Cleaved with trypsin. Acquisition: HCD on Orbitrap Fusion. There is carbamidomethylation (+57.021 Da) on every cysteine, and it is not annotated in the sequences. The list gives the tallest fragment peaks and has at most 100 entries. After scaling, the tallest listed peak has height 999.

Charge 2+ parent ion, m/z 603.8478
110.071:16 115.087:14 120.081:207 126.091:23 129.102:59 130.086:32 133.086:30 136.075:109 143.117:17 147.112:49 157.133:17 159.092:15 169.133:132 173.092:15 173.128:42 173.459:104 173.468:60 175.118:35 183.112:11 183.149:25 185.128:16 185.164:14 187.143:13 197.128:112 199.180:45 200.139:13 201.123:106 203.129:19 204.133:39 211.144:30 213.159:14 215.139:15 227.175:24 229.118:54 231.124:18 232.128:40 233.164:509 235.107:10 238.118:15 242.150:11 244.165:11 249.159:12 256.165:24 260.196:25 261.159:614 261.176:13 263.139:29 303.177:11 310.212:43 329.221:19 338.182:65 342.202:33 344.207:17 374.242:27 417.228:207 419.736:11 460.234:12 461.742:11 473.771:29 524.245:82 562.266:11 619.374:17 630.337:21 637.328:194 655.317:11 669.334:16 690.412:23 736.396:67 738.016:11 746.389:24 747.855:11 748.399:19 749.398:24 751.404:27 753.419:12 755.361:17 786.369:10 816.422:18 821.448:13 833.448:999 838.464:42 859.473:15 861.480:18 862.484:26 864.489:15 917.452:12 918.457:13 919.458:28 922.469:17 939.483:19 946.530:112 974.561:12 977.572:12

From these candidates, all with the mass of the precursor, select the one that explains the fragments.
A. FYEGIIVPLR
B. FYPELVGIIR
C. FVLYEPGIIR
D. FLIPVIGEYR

Best fit: D

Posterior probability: 99%
Peak assignments: 175.118 (y1), 338.182 (y2), 524.245 (y4), 637.328 (y5), 736.396 (y6), 833.448 (y7), 417.228 (y7²⁺), 946.530 (y8), 473.771 (y8²⁺), 261.159 (b2), 374.242 (b3), 816.422 (y7-NH3), 233.164 (a2), 169.133 (internal PV-CO), 183.149 (internal IP-CO), 185.164 (internal VI-CO), 197.128 (internal PV), 199.180 (internal LI-CO), 211.144 (internal IP), 213.159 (internal VI), 227.175 (internal LI), 310.212 (internal IPV), 120.081 (Imm-F), 136.075 (Imm-Y)